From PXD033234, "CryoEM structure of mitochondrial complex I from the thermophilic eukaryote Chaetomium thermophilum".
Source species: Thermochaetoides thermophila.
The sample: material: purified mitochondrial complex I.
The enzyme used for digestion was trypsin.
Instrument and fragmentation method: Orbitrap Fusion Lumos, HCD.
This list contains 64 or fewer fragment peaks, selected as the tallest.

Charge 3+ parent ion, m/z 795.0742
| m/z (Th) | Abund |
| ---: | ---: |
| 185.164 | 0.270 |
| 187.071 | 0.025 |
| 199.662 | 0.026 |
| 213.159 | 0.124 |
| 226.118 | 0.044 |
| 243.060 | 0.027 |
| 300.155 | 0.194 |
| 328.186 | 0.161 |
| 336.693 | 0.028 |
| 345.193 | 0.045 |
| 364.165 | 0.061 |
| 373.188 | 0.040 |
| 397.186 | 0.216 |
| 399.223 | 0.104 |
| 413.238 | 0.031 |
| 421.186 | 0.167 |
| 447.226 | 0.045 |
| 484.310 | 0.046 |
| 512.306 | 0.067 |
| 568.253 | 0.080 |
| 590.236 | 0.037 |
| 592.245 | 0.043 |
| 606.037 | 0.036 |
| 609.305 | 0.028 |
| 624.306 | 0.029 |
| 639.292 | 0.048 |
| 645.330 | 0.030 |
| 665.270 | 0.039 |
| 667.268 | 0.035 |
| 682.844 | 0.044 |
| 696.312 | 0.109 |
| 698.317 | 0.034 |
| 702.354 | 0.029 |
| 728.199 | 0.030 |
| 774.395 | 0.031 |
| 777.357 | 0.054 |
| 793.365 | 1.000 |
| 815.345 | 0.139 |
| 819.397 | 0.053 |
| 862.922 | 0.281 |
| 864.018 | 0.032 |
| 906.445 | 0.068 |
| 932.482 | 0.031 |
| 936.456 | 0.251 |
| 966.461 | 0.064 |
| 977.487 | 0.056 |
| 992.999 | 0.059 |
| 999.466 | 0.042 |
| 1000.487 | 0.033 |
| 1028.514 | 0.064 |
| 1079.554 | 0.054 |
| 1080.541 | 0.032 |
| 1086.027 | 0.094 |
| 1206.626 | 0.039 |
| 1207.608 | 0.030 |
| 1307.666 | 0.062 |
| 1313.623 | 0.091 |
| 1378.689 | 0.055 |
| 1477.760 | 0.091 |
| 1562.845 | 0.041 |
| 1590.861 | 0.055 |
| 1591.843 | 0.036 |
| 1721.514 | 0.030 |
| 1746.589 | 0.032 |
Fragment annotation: none
Peptide call: no reliable match
Measured neutral mass: 2382.201 Da